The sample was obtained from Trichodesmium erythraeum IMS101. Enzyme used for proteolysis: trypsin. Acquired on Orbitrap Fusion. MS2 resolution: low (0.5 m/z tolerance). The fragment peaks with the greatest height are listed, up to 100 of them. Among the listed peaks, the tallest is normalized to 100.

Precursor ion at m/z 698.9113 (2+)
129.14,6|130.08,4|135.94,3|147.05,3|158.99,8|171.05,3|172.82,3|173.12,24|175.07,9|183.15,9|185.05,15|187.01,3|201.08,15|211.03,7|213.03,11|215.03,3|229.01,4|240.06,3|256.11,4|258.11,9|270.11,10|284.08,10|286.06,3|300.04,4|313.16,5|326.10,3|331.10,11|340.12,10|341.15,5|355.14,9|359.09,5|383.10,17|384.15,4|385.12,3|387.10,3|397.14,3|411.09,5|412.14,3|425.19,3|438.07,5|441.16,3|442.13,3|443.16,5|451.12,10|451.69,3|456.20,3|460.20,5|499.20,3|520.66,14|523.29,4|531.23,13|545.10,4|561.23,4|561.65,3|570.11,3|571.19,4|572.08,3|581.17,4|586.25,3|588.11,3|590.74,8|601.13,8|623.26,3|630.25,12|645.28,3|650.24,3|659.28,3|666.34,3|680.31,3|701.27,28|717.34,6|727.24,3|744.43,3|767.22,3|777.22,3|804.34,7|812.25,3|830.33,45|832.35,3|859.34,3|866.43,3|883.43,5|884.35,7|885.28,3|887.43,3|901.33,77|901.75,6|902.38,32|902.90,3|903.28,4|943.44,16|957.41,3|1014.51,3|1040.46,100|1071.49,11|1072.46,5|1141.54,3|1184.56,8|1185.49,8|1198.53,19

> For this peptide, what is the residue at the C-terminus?
Arginine [R].

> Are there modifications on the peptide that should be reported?
No modifications to list.

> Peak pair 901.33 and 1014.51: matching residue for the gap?
Here the gap is 113.18, a match for leucine or isoleucine (L/I) with its residue mass of 113.08.

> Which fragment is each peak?
y9 (901.33); b4 (383.10); a2 (185.05); y11 (1071.49); b2 (213.03); y9++ (451.12); a4 (355.14); y1 (175.07); y12 (1184.56); y12 M+1 (1185.49); y8 (804.34); y9-NH3 (884.35); y7 (717.34); y11 M+1 (1072.46); y4-NH3 (443.16); y9-H2O (883.43); y4 (460.20); b4 M+1 (384.15); y5 (561.23); y9-NH3 M+1 (885.28); y10 (1014.51); b3 (326.10); y2-H2O (286.06); b7 (680.31)

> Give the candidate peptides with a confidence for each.
IVIGIPSGVTGVER 0.99